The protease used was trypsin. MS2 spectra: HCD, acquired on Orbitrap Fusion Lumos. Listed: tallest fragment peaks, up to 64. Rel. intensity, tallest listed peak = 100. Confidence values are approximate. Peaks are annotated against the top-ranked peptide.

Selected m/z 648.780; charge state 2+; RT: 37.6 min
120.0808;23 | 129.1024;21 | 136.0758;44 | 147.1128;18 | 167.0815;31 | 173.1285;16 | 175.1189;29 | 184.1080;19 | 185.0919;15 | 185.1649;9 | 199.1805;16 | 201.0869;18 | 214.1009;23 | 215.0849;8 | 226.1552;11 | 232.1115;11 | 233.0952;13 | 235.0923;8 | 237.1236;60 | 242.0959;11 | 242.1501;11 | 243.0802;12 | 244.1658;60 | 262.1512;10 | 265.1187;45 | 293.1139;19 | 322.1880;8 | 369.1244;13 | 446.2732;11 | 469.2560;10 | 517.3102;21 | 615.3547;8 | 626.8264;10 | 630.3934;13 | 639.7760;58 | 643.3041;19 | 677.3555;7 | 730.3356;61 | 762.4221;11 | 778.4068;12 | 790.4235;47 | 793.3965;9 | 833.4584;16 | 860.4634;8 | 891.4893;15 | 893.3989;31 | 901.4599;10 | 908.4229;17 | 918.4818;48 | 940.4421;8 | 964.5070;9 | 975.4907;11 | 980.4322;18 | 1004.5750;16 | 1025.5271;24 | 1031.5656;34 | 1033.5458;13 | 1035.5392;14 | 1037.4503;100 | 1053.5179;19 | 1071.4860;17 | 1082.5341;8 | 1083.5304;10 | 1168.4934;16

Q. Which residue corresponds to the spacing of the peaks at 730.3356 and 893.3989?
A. The gap equals 163.0633 and corresponds to tyrosine (Y), which has a residue mass of 163.0633.

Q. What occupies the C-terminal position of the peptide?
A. R (arginine).

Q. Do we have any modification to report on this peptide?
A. Yes: propionamide on C7.

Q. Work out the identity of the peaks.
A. Imm-F at 120.0808, Imm-Y at 136.0758, y1 at 175.1189, a2 at 232.1115, b2-H2O at 242.0959, b2-NH3 at 243.0802, y2 at 322.1880, y3 at 469.2560, precursor-H2O^2 at 639.7760, y4 at 643.3041, y5 at 730.3356, y6 at 893.3989, y7 at 980.4322, y8 at 1037.4503, y9 at 1168.4934

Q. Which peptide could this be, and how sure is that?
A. QMGSYSC[Propionamide]FFR
Confidence: strong

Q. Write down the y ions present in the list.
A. y1, y2, y3, y4, y5, y6, y7, y8 and y9.

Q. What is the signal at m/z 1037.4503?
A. The ion y8 accounts for m/z 1037.4503: the last 8 residues (GSYSCFFR), charge 1+.